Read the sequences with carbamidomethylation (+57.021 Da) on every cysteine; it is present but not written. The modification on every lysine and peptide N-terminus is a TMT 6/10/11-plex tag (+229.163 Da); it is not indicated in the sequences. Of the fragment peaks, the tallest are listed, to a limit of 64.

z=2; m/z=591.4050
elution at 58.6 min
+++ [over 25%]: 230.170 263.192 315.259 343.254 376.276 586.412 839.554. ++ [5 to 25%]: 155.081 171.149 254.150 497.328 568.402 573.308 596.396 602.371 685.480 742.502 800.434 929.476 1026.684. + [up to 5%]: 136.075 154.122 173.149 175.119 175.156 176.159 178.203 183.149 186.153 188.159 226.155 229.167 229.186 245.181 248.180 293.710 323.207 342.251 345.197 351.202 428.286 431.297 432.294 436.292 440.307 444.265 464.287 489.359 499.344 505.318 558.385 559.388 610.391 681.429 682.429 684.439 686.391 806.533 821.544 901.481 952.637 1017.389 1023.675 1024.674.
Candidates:
#1 LPGVPIK (99%)
Chemical formula: C51[13C]8H102N10[15N]2O12
Precursor error: +0.4 ppm
Matched intensity: 75%
Bonds covered: 6 of 6
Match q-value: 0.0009
Protein: Polyribonucleotide nucleotidyltransferase 1, mitochondrial (Pnpt1, Q8K1R3)
Location: 563-569
Species: Mus musculus
Precursor neutral mass: 1180.795 Da
Order not fixed by the main ion series: none
Fragment assignments: y1 at 376.28 | y2 at 489.36 | y3 at 586.41 | y4 at 685.48 | y5 at 742.50 | y6 at 839.55 | b1 at 343.25 | b2 at 440.31 | b3 at 497.33 | b4 at 596.40 | b6 at 806.53 | y3-18 at 568.40 | a1 at 315.26 | int(PG) at 155.08 | int(PGV) at 254.15 | int(PGVP) at 351.20 | int(PGVPI) at 464.29 | cleaved tag at 230.17

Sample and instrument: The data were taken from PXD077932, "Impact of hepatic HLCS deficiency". Species of origin: Mus musculus. Experimental condition: run type: fraction series; material: liver; genotype: Hlcs floxed; time: 24 h fasted; tmt mix: eGFP-injected control and iCre-injected Hlcs liver knockout; fraction: 24. The protein sample was treated with trypsin for digestion. Spectra from Orbitrap Fusion Lumos, fragmentation method HCD.